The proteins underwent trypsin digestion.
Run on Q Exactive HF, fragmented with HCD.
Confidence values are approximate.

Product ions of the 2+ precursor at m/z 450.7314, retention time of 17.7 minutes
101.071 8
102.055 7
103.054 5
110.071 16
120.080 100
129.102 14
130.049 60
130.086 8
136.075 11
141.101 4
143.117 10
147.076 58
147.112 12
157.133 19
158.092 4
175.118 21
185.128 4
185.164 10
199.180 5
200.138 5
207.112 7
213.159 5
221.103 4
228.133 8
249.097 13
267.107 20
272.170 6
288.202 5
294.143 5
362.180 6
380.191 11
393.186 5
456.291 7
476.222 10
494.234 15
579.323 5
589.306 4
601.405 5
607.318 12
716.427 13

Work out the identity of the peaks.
{"120.08": "imm(F)", "130.05": "y1-17", "147.08": "y1", "267.11": "b2", "110.07": "imm(H)", "494.23": "b4", "249.10": "b2-18", "607.32": "b5", "380.19": "b3", "476.22": "b4-18", "228.13": "int LN", "101.07": "imm(Q)", "102.06": "a1", "362.18": "b3-18", "294.14": "y2", "200.14": "int LN-28", "579.32": "a5", "589.31": "b5-18"}

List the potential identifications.
EHLNLFQ (0.98)

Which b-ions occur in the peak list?
b2, b3, b4 and b5.

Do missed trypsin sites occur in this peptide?
None were missed.

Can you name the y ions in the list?
y1 and y2.